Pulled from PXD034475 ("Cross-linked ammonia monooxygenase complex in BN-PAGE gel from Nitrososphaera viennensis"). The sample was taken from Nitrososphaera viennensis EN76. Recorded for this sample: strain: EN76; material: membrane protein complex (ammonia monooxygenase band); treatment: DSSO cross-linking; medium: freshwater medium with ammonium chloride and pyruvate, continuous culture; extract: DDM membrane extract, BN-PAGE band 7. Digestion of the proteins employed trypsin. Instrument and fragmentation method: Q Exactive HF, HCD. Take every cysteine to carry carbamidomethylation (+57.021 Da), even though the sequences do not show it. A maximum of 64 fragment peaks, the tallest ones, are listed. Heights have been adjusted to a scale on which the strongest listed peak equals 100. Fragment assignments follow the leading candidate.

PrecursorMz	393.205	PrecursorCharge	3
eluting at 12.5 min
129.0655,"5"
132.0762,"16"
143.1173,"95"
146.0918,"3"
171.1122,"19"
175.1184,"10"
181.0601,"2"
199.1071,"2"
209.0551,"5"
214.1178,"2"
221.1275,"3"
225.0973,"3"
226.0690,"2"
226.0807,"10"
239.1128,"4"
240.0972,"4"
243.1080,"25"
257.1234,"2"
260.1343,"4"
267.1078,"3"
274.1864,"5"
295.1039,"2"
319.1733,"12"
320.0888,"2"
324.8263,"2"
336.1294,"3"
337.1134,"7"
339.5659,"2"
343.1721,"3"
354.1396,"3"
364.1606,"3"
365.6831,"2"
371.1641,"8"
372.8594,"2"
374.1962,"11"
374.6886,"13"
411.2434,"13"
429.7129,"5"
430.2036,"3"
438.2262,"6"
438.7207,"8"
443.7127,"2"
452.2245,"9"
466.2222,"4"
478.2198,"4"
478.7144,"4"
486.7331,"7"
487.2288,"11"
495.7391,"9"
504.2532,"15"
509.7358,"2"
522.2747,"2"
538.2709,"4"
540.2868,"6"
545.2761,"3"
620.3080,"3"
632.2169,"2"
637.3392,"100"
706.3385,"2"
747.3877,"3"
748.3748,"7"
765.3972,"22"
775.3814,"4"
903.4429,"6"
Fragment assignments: 175.12 y1 +R | 274.19 y2 +V | 411.24 y3 +H | 540.29 y4 +E | 637.34 y5 +P | 319.17 y5^2 | 765.40 y6 +Q | 504.25 y8^2 +NQ | 171.11 b2 +AV | 522.27 y4-H2O | 747.39 y6-H2O | 748.37 y6-NH3 | 374.20 y6-H2O^2 | 374.69 y6-NH3^2 | 438.23 y7-H2O^2 | 438.72 y7-NH3^2 | 495.74 y8-NH3^2 | 545.28 y9-NH3^2 | 620.31 b6-H2O | 443.71 b8-H2O^2 | 143.12 a2 | 214.12 internal VN | 239.11 internal EH-CO | 243.11 internal NQ | 257.12 internal QQ | 267.11 internal EH | 364.16 internal PEH | 371.16 internal NQQ
Putative peptide: AVNQQPEHVR (confidence 0.99)
Modifications: none | Backbone bonds with an ion: 7 of 9 | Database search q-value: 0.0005 | From protein: Threonine--tRNA ligase (thrS, A0A060HL75) | Precursor neutral mass: 1176.593 Da | Order not shown by the fragments: A1-V2, N3-Q4